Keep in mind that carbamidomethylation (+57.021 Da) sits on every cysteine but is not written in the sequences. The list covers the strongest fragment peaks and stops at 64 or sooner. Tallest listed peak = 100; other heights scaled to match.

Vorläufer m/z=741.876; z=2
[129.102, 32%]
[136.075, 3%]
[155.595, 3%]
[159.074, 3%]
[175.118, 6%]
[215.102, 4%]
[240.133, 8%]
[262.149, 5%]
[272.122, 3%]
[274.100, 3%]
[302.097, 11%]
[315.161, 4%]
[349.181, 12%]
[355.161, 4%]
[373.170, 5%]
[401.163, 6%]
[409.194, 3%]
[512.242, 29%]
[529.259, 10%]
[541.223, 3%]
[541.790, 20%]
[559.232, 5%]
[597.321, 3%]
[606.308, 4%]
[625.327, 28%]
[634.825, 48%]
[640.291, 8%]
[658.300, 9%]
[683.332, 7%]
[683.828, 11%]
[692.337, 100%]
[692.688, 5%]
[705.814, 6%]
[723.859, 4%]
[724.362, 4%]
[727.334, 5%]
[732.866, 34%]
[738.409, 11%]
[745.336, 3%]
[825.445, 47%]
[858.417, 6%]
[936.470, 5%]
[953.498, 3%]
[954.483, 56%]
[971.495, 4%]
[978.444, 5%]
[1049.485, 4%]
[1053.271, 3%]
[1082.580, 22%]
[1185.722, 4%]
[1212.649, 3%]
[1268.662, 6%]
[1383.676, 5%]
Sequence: VN[Deamidated]GEKESIIYSSR, probability 0.99
Neutral mass: 1481.737 Da
Order not fixed by the main ion series: none
Fragment assignments: Imm-Y (136.075), y1 (175.118), b2 (215.102), y2 (262.149), b3 (272.122), int. N[Deamidated]GE (302.097), y3 (349.181), b7(2+) (373.170), b4 (401.163), y4 (512.242), b5 (529.259), y9(2+) (541.790), y10(2+) (606.308), y5 (625.327), y11(2+) (634.825), b6-H2O (640.291), b6 (658.300), y12-H2O(2+) (683.332), y12-NH3(2+) (683.828), y12(2+) (692.337), precursor-H2O(2+) (732.866), y6 (738.409), b7 (745.336), y7 (825.445), b8 (858.417), y8-H2O (936.470), b9-H2O (953.498), y8 (954.483), b9 (971.495), y9 (1082.580), y12 (1383.676)

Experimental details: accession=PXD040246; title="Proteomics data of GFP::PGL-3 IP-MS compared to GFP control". organism=Caenorhabditis elegans. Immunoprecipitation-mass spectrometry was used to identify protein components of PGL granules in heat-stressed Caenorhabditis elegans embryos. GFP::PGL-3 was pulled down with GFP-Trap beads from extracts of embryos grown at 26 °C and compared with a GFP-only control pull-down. Conditions of this sample: material: embryos; treatment: heat stress (26 °C); extract: GFP-Trap immunoprecipitation. Peptides were produced with trypsin as the protease. The mass spectrometer used was Orbitrap Exploris 480, with HCD as the fragmentation method.